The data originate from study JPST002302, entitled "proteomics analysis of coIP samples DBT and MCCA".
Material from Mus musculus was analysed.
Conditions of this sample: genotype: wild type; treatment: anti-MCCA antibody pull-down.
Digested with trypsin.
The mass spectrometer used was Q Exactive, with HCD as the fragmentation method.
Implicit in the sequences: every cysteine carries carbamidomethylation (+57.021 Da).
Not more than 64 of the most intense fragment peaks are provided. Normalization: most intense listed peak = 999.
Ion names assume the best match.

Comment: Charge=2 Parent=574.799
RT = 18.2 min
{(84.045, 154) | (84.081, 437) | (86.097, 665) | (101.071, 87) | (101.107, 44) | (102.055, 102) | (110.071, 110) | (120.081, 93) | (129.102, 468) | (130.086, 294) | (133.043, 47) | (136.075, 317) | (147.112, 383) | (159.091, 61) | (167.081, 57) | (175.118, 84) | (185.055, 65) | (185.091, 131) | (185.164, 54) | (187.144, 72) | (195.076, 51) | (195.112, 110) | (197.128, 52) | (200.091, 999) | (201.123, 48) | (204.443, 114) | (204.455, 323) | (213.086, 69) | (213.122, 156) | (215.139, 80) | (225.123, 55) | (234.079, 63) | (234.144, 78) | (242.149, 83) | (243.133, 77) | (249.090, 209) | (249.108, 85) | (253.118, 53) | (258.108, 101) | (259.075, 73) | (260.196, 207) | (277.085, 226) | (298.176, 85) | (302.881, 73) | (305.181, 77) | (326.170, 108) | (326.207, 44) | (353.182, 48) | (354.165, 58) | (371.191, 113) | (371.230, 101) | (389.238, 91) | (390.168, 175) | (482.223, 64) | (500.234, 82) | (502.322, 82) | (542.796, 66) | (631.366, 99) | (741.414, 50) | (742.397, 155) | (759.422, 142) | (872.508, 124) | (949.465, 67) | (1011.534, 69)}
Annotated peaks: 147.112 y1; 260.196 y2; 389.238 y3; 502.322 y4; 631.366 y5; 759.422 y6; 872.508 y7; 277.085 b2; 390.168 b3; 129.102 y1-H2O; 130.086 y1-NH3; 371.230 y3-H2O; 741.414 y6-H2O; 742.397 y6-NH3; 213.086 b2-CH4SO; 259.075 b2-H2O; 326.170 b3-CH4SO; 249.090 a2; 542.796 p-CH4SO++; 353.182 int. ELQ-H2O; 371.191 int. ELQ; 500.234 int. ELQE; 84.045 imm. E-H2O; 84.081 imm. K-NH3; 86.097 imm. L/I; 101.071 imm. Q; 101.107 imm. K; 102.055 imm. E
Sequence: M[+15.9949]ELQEIQ[+0.9840]LK
Probability correct: 50%
Close rivals: M[+15.9949]EIQEIQ[+0.9840]LK [50%]
The sequence fits with Ile and with Leu.
Neutral mass: 1147.583 Da